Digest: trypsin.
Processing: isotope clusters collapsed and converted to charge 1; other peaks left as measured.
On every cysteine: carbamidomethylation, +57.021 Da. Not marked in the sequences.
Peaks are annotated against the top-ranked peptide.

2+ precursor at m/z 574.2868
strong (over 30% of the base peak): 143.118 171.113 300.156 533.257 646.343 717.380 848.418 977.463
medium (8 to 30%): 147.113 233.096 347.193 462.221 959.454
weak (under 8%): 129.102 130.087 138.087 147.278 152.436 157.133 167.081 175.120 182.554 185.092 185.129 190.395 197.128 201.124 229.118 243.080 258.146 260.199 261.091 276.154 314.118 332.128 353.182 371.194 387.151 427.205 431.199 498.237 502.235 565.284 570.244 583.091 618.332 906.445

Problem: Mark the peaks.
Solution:
129.102 → y1-H2O
130.087 → y1-NH3
143.118 → a2
147.113 → y1
157.133 → AL-CO internal
171.113 → b2
185.129 → AL internal
201.124 → VE-CO internal
229.118 → VE internal
233.096 → EM-CO internal
243.080 → EM-H2O internal
258.146 → y2-H2O
261.091 → EM internal
276.154 → y2
300.156 → b3
314.118 → EMA-H2O internal
332.128 → EMA internal
347.193 → y3
371.194 → ALAD internal
387.151 → ADAE internal
431.199 → b4
462.221 → y4
502.235 → b5
533.257 → y5
565.284 → prec-H2O^2
646.343 → y6
717.380 → y7
848.418 → y8
959.454 → y9-H2O
977.463 → y9

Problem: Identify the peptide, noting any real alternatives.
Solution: AVEMALADAEK
Estimated confidence: 0.99

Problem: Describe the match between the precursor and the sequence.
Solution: The theoretical value, m/z 574.2868, yields a relative error of 0.0 ppm.

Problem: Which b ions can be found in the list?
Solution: b2, b3, b4 and b5.